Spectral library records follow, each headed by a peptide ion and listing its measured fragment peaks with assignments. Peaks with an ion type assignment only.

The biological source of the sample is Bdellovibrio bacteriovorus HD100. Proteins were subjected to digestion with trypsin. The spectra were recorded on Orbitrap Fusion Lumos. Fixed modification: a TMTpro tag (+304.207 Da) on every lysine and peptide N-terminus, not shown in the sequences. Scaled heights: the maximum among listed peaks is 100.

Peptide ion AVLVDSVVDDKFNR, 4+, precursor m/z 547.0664
215.102 6 internal-VD
348.256 6 a1
376.250 47 b1
434.768 21 y4^2
447.324 7 a2
475.319 95 b2
492.282 19 y5^2
549.795 26 y6^2
560.407 5 a3
588.403 100 b3
599.330 67 y7^2
648.864 15 y8^2
687.470 9 b4
692.378 30 y9^2
740.887 9 y10-H2O^2
749.893 49 y10^2
799.427 7 y11^2
802.500 5 b5
871.518 9 b6-H2O
889.528 5 b6
Est. probability: 0.99

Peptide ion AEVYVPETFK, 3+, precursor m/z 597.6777
136.076 36 imm. Y
199.107 22 internal-PE-CO
227.103 26 internal-PE
305.215 10 cleaved tag
328.150 10 internal-PET
451.318 58 y1
454.262 15 y5-H2O^2
477.298 45 a2
505.292 43 b2
576.367 17 a3
604.361 100 b3
699.433 45 y3
739.430 14 a4
767.424 91 b4
828.477 15 y4
866.494 28 b5
925.526 26 y5
Est. probability: 0.99